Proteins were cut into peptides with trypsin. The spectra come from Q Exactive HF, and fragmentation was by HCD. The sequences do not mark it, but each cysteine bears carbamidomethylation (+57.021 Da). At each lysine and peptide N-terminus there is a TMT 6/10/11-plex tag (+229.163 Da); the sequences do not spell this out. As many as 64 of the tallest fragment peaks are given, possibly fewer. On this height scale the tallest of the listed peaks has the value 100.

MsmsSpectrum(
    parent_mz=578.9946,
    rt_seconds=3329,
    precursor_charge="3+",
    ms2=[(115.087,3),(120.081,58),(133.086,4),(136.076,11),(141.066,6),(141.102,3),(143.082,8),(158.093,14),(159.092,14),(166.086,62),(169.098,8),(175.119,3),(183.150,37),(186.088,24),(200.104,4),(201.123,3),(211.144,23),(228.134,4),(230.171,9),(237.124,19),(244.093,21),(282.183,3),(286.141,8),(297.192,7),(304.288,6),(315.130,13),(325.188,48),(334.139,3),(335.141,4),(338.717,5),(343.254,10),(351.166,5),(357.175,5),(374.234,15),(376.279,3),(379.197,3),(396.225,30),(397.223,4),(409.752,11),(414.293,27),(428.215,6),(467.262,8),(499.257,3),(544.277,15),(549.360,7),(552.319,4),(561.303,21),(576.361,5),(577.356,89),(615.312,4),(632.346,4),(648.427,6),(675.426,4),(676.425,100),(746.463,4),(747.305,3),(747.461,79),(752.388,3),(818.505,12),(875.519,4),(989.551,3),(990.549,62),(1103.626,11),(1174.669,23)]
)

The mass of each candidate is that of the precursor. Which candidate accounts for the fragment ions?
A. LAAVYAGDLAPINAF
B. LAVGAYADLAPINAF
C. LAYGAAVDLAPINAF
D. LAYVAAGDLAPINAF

Option D. Tally of matched b and y ions: 13 for A, 11 for B, 12 for C and 15 for D.

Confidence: 99%
Peaks accounted for: 115.087 (int. AA-28), 120.081 (imm. F), 136.076 (imm. Y), 141.102 (int. AP-28), 143.082 (int. AA), 158.093 (int. NA-28), 166.086 (y1), 169.098 (int. AP), 183.150 (int. PI-28), 186.088 (int. NA), 200.104 (int. AAG), 211.144 (int. PI), 228.134 (int. IN), 230.171 (intact tag), 237.124 (y2), 244.093 (int. AGD), 282.183 (int. LAP), 286.141 (int. GDL), 315.130 (int. AAGD), 325.188 (int. PIN), 334.139 (y3-17), 343.254 (b1), 351.166 (y3), 357.175 (int. AGDL), 396.225 (int. APIN), 414.293 (b2), 544.277 (y5-17), 549.360 (a3), 561.303 (y5), 577.356 (b3), 615.312 (y6-17), 632.346 (y6), 648.427 (a4), 676.425 (b4), 747.461 (b5), 818.505 (b6), 875.519 (b7), 990.549 (b8), 1103.626 (b9), 1174.669 (b10)